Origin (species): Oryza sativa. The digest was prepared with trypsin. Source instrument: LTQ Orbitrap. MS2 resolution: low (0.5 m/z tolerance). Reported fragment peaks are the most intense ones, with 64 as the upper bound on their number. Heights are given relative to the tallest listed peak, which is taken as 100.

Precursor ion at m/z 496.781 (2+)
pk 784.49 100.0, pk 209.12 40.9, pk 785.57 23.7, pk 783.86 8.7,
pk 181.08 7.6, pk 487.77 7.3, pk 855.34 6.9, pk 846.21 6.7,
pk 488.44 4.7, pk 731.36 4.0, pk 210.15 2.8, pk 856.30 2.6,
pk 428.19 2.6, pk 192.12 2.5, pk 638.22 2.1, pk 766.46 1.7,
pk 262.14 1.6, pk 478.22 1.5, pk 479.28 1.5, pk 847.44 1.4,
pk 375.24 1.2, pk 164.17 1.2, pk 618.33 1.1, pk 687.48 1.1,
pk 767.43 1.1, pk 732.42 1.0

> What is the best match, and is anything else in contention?
HAPVVNIDK
Est. probability: 99%
Next best: none close

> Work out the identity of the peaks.
y2 262.14 | y3 375.24 | y7 784.49 | y8++ 428.19 | b2 209.12 | b6 618.33 | b7 731.36 | y7-H2O 766.46 | b2-NH3 192.12 | a2 181.08 | parent-H2O++ 487.77 | b7 13C 732.42 | y7 13C 785.57

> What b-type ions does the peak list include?
b2, b6 and b7.